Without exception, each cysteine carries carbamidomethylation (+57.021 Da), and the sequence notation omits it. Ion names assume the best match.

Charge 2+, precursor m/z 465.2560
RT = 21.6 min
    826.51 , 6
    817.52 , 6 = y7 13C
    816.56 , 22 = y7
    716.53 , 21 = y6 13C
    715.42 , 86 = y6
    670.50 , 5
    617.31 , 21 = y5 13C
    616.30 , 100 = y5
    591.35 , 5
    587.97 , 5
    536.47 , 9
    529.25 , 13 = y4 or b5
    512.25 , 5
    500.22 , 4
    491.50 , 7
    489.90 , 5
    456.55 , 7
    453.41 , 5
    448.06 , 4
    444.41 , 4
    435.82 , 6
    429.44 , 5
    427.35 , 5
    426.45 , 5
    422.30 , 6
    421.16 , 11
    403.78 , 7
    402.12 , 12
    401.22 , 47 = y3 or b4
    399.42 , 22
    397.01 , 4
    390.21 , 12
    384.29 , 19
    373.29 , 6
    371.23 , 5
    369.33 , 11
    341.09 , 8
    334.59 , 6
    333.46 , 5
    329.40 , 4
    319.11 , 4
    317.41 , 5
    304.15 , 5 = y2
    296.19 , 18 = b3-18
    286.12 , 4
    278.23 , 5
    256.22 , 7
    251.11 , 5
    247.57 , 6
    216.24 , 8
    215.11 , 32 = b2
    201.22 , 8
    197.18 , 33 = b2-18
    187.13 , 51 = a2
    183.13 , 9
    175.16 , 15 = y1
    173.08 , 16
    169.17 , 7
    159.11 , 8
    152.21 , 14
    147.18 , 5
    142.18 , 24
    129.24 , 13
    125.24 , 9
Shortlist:
1) LTVSQPER (99%)
Modifications: none
Calculated mass: 928.4978 Da
Intensity explained: 55%
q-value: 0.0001
Precursor neutral mass: 928.497 Da

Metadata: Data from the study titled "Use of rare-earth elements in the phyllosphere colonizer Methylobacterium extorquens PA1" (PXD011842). organism=Methylorubrum extorquens PA1. The sample: strain: PA1; material: bacterial cells; setting: in planta (Arabidopsis thaliana phyllosphere). Protease for the digest: trypsin. Instrument: Orbitrap Fusion, HCD. MS2 resolution: low (0.5 m/z tolerance).